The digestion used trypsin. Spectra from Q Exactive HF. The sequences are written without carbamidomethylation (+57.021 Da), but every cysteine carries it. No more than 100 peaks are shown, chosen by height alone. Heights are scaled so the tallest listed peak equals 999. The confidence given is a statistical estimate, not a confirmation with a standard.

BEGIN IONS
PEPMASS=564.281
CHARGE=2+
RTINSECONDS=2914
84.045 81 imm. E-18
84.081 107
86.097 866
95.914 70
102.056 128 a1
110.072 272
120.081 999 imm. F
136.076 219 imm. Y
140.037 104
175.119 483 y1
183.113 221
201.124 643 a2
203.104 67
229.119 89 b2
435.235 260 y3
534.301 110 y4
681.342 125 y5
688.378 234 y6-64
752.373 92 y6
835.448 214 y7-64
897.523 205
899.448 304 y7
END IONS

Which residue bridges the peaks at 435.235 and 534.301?
The two peaks differ by 99.066; this matches valine (V), residue mass 99.068.

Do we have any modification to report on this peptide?
Yes. Modification list: oxidation on M5.

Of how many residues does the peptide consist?
It contains 9 residues.

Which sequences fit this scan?
1. EVFAM[+15.9949]VPYR (prob. 98%)